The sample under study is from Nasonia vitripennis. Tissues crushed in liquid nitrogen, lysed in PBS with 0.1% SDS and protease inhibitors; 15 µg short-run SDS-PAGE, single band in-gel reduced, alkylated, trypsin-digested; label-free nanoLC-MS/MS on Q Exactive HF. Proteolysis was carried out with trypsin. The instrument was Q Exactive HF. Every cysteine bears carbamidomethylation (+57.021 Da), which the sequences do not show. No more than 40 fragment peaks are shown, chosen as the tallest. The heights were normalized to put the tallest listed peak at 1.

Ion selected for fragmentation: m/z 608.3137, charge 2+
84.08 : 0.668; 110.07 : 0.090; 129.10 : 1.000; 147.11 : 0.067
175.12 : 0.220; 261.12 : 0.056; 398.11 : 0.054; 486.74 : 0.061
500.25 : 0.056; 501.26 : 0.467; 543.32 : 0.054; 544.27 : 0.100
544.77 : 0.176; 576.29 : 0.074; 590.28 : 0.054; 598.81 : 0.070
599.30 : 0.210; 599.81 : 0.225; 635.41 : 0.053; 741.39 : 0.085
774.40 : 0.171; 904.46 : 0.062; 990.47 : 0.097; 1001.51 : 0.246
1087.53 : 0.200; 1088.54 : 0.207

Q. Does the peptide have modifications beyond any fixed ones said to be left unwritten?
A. No, none to report.

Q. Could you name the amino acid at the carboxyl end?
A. K = lysine.

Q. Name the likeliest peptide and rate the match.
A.
#1 KPSEPTVENSK 0.99

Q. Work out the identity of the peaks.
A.
- 147.11: y1 +K
- 576.29: y5
- 774.40: y7 +PT
- 990.47: y9 +SE
- 1087.53: y10 +P
- 544.27: y10++
- 129.10: y1-H2O
- 486.74: y9-H2O++
- 599.30: prec-H2O++
- 599.81: prec-NH3++
- 84.08: imm K-NH3
- 1088.54: y10 isotope

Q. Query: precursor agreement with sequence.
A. By calculation the m/z is 608.3144, which means an error of -1.2 ppm.